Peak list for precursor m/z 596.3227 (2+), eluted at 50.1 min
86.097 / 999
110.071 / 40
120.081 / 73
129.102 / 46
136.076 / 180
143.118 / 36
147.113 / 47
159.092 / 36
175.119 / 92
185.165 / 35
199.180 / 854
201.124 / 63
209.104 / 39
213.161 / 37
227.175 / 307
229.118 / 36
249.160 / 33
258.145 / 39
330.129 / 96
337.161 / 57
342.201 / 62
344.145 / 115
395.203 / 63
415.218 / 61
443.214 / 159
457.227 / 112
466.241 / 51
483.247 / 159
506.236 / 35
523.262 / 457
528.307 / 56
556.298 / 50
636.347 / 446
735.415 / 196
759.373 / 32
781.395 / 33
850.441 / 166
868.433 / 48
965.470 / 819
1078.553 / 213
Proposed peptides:
1) ILDDVLGAGYR	0.99
Elemental formula: C53H86N14O17
Calculated mass: 1190.6295 Da
Error: +1.1 ppm
Share of listed intensity explained: 88%
From protein: NADP-dependent oxidoreductase domain-containing protein (PSYICH_LOCUS9637, A0A9P0CYL7)
Protein positions: 60-70
Taxon: Psylliodes chrysocephalus
Neutral mass: 1190.631 Da
Order not shown by the fragments: G9-Y10
Assigned peaks: 175.119 [y1]; 395.203 [y3]; 466.241 [y4]; 523.262 [y5]; 636.347 [y6]; 735.415 [y7]; 850.441 [y8]; 965.470 [y9]; 1078.553 [y10]; 227.175 [b2]; 342.201 [b3]; 457.227 [b4]; 556.298 [b5]; 506.236 [y5-NH3]; 199.180 [a2]; 528.307 [a5]; 185.165 [internal VL-CO]; 201.124 [internal LD-CO]; 213.161 [internal VL]; 229.118 [internal LD]; 330.129 [internal DDV]; 344.145 [internal LDD]; 443.214 [internal LDDV]; 86.097 [immonium L/I]; 136.076 [immonium Y]

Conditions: The sample is from Psylliodes chrysocephalus. Sample details: material: whole body, adult females (pool of 4). The digesting enzyme was trypsin. Run on Q Exactive, fragmented with HCD.